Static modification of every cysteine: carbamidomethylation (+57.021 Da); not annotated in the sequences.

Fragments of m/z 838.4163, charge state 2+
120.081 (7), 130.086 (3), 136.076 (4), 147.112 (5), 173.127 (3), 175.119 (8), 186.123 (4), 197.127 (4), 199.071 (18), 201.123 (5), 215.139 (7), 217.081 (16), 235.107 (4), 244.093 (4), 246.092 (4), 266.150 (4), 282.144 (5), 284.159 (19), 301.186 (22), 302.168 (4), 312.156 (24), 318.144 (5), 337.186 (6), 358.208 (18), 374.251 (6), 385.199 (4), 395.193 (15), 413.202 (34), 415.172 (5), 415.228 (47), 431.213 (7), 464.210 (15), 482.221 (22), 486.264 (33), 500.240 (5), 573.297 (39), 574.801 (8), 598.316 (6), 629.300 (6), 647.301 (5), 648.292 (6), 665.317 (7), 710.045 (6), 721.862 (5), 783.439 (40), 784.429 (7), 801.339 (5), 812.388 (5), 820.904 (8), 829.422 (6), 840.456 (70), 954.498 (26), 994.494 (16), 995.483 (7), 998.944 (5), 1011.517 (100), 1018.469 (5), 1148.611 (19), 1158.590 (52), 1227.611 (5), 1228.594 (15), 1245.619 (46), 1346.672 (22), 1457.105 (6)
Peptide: ESLTSFGNGPLSAGGPGK (confidence 0.99)
Molecular formula: C72H114N20O26
Theoretical neutral mass: 1674.8213 Da
Precursor mass error: -1.9 ppm
Share of listed intensity explained: 77%
Protein match: Inositol 1,4,5-trisphosphate-gated calcium channel ITPR1 (ITPR1, Q14643)
Position in protein: 1763-1780
Assignments:
120.081 7 imm(F)
130.086 3 y1-17
136.076 4 ?
147.112 5 y1
173.127 3 SL-28 internal
175.119 8 ?
186.123 4 y2-18
197.127 4 LT-18 internal
199.071 18 b2-18
201.123 5 SL internal
215.139 7 LT internal
217.081 16 b2
235.107 4 SF internal
244.093 4 ?
246.092 4 ?
266.150 4 ?
282.144 5 ?
284.159 19 y3-17
301.186 22 y3
302.168 4 a3
312.156 24 b3-18
318.144 5 ?
337.186 6 ?
358.208 18 y4
374.251 6 ?
385.199 4 ?
395.193 15 ?
413.202 34 b4-18
415.172 5 ?
415.228 47 y5
431.213 7 b4
464.210 15 ?
482.221 22 ?
486.264 33 y6
500.240 5 ?
573.297 39 y7
574.801 8 ?
598.316 6 ?
629.300 6 ?
647.301 5 b6-18
648.292 6 ?
665.317 7 b6
710.045 6 ?
721.862 5 y16-17(2+)
783.439 40 y9
784.429 7 ?
801.339 5 ?
812.388 5 ?
820.904 8 ?
829.422 6 ?
840.456 70 y10
954.498 26 y11
994.494 16 y12-17
995.483 7 ?
998.944 5 ?
1011.517 100 y12
1018.469 5 ?
1148.611 19 ?
1158.590 52 y13
1227.611 5 y14-18
1228.594 15 y14-17
1245.619 46 y14
1346.672 22 y15
1457.105 6 ?

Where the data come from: In terms of species, the sample is from Homo sapiens. The protease here was trypsin. Frag. method: HCD.